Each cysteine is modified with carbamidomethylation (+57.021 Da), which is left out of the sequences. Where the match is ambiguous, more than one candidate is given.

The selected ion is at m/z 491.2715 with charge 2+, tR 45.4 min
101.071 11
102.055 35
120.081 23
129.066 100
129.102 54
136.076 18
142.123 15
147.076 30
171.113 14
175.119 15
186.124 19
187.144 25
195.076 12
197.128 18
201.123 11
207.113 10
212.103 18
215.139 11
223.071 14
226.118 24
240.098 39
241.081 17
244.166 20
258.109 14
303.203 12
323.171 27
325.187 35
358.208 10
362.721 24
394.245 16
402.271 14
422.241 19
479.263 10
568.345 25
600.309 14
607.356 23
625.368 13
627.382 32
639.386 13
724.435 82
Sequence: EQPPQVGKV
Probability: 98%
Modifications: none
Calculated monoisotopic mass: 980.5291 Da
Matched intensity: 42%
Bonds covered: 4 of 8
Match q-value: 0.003
Order not shown by the fragments: E1-Q2, P4-Q5, G7-V9
Fragment ions: y3 +GKV = 303.20, y4 +V = 402.27, y6 +PQ = 627.38, y7 +P = 724.44, y7 2+ = 362.72, b2 +EQ = 258.11, b2-H2O = 240.10, b2-NH3 = 241.08, a1 = 102.06, QPP internal = 323.17, PQV internal = 325.19, PPQV internal = 422.24, PPQVG internal = 479.26, PPQVGK internal = 607.36, imm. Q = 101.07

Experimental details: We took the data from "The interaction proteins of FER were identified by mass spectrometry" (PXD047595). The sample is from Arabidopsis thaliana. The protein sample was treated with trypsin for digestion. Mass spectrometer Q Exactive Plus, fragmentation HCD.